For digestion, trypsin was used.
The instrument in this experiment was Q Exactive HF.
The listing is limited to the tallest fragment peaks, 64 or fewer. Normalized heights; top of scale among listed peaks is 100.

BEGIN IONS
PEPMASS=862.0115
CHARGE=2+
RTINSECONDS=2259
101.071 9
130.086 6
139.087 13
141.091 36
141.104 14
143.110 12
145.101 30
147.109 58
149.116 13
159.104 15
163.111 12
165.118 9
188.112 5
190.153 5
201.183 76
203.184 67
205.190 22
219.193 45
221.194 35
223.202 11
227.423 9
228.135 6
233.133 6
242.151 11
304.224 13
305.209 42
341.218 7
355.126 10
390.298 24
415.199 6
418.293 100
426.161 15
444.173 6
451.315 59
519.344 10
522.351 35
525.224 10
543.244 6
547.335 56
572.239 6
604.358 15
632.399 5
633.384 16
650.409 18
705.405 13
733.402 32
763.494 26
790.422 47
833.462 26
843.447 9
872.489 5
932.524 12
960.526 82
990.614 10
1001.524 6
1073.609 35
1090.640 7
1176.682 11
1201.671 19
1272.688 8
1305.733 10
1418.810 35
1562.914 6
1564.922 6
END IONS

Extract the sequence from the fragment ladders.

The 2+ precursor at m/z 862.0115 corresponds to a neutral mass of 1722.008 Da.

Series: y; read from: C-terminus; start: water plus a proton (19.018):
y1 451.315: +432.297 = K(+304.21)
y2 522.351: +71.036 = A
y3 650.409: +128.058 = Q
y4 763.494: +113.085 = L/I
y ion 990.614: +227.120 = a gap that fits A + R, or L/I + N, or Q + V (order open)
y ion 1176.682: +186.068 = a gap that fits W, or A + D, or E + G (order open)
y ion 1305.733: +129.051 = E
Between the last y ion and the whole peptide (MH+): 417.28 = L/I with the terminal +304.21

Take a proton (1.007) as the start and read the b series from the N-terminus:
b1 418.293: +417.286 = L/I with the terminal +304.21
b2 547.335: +129.042 = E
b3 604.358: +57.023 = G
b4 733.402: +129.044 = E
b5 790.422: +57.020 = G
b7 960.526: +170.104 = a gap that fits A + V, or G + L/I (order open)
b8 1073.609: +113.083 = L/I
b9 1201.671: +128.062 = Q
b10 1272.688: +71.017 = A
Remaining mass between the last b ion and MH+ - H2O: 432.32 = K(+304.21)

Together the steps give [iTRAQ8plex]-LEGEG{170.104}LQAK[iTRAQ8plex], with each open stretch written as its mass. L = Leu or Ile.

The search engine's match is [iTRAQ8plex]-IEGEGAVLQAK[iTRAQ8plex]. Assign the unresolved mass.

The gap of 170.104 is AV, calculated 170.106.
The peptide's calculated mass is 1722.014 Da.

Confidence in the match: 99%
Identified fragments: 418.29: b1 | 960.53: b7 | 451.32: y1 | 547.34: b2 | 790.42: b5 | 305.21: intact tag | 522.35: y2 | 1073.61: b8 | 733.40: b4 | 763.49: y4 | 390.30: a1 | 1201.67: b9 | 650.41: y3 | 633.38: y3-NH3 | 604.36: b3 | 705.41: a4 | 932.52: a7 | 242.15: int LQ | 1176.68: y9 | 519.34: a2 | 990.61: y7 | 1305.73: y10 | 101.07: imm Q | 843.45: b6-H2O | 1272.69: b10 | 341.22: int VLQ | 228.14: int GAV | 632.40: y3-H2O